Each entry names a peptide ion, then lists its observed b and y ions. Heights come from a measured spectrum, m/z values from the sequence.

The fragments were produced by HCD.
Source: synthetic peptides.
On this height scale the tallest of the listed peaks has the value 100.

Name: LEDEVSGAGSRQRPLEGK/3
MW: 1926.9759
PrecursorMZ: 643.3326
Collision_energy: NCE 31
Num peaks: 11
204.134 3 y2
243.134 22 b2
358.161 6 b3
487.203 5 b4
628.347 7 y12++
671.863 27 y13++
721.397 21 y14++
785.918 20 y15++
801.362 3 b8
843.432 100 y16++
907.953 32 y17++

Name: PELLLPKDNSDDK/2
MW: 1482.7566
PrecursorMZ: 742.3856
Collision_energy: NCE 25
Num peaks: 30
147.113 5 y1
227.103 20 b2
262.140 16 y2
340.187 33 b3
377.167 1 y3
453.271 37 b4
459.712 2 y8++
464.199 1 y4
516.254 1 y9++
566.355 31 b5
572.796 2 y10++
578.242 8 y5
611.819 1 b11++
629.338 22 y11++
663.408 1 b6
669.333 3 b12++
693.269 4 y6
693.859 8 y12++
791.503 1 b7
821.364 2 y7
906.529 5 b8
918.416 100 y8
1020.572 1 b9
1031.500 25 y9
1107.604 1 b10
1144.584 13 y10
1222.631 11 b11
1257.668 9 y11
1337.658 5 b12
1386.711 1 y12

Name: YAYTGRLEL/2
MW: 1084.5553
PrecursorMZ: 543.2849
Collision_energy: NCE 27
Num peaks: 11
132.102 16 y1
235.108 42 b2
398.171 6 b3
426.235 14 y7++
477.738 4 b8++
587.351 25 y5
688.399 50 y6
825.425 4 b7
851.462 100 y7
922.499 29 y8
954.468 9 b8

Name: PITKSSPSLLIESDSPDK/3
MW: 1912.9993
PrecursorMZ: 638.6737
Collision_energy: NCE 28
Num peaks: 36
147.113 3 y1
211.144 8 b2
262.140 2 y2
312.192 2 b3
356.205 2 b7++
359.193 18 y3
399.721 4 b8++
440.287 2 b4
445.709 11 y8++
446.225 20 y4
456.263 42 b9++
502.251 3 y9++
512.805 47 b10++
527.319 2 b5
561.251 9 y5
569.348 7 b11++
602.309 1 y11++
614.351 6 b6
633.869 4 b12++
648.284 49 y6
650.835 2 y12++
677.385 1 b13++
734.898 1 b14++
777.326 100 y7
798.436 11 b8
852.439 8 y16++
890.410 80 y8
908.981 3 y17++
911.520 46 b9
1003.494 21 y9
1024.604 33 b10
1116.578 2 y10
1137.688 2 b11
1203.610 1 y11
1300.663 1 y12
1474.727 1 y14

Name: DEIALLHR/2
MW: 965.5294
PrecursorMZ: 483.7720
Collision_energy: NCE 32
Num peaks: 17
175.119 14 y1
245.077 66 b2
269.677 4 y4++
305.195 7 y5++
312.178 14 y2
358.161 19 b3
361.737 13 y6++
425.262 27 y3
426.259 5 y7++
429.198 12 b4
538.346 41 y4
542.282 3 b5
609.383 100 y5
655.366 1 b6
722.467 35 y6
792.425 1 b7
851.510 1 y7

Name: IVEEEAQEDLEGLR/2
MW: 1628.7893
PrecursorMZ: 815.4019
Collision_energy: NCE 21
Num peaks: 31
175.119 35 y1
213.160 70 b2
288.203 12 y2
342.202 38 b3
345.224 77 y3
471.245 36 b4
474.267 45 y4
480.243 2 y8++
515.762 2 y9++
580.283 4 y10++
587.351 26 y5
600.288 50 b5
644.804 7 y11++
671.325 46 b6
702.378 56 y6
709.326 93 y12++
758.860 22 y13++
799.383 34 b7
831.421 88 y7
928.426 23 b8
959.479 96 y8
1030.516 100 y9
1043.453 18 b9
1156.537 18 b10
1159.559 53 y10
1285.579 24 b11
1288.602 53 y11
1342.601 9 b12
1417.644 74 y12
1455.685 10 b13
1516.713 4 y13